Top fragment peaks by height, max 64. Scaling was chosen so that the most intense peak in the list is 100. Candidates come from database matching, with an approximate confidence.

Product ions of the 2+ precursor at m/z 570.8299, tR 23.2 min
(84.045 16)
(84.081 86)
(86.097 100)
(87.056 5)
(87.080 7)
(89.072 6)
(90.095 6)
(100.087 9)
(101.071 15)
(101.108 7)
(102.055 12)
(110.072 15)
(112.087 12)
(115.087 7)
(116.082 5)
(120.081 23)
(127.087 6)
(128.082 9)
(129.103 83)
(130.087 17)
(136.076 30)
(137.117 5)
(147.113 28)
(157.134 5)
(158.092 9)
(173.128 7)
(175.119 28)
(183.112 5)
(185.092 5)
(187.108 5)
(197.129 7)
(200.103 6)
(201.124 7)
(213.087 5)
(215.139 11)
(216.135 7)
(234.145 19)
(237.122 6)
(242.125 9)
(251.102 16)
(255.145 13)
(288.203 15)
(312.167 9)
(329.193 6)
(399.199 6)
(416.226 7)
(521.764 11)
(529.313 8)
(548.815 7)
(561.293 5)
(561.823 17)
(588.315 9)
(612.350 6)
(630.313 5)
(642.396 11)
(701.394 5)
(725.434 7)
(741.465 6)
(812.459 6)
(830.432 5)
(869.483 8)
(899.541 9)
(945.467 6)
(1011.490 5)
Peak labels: imm. L/I = 86.097, y1 = 175.119, prec-H2O++ = 561.823, y2-NH3 = 255.145, imm. R-NH3 = 112.087, y6 = 642.396, y3-NH3 = 312.167, b2 = 242.125, y9 = 899.541, y1-NH3 = 158.092, y5 = 529.313, b9 = 869.483, b7 = 725.434, y4 = 416.226, b8 = 812.459, b6 = 612.350, y4-NH3 = 399.199, y7 = 741.465, y3 = 329.193
Proposed peptide: [Formyl]-GRGTVLLSGPR - 70%

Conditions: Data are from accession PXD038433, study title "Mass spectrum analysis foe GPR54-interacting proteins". Organism of origin: Mus musculus. Sample details: strain: RAW264.7; material: macrophage cell line whole-cell lysate; time: 20 minutes; extract: anti-Gpr54 immunoprecipitation, on-bead tryptic digest. The digesting enzyme was trypsin. Which instrument and fragmentation? Q Exactive and HCD.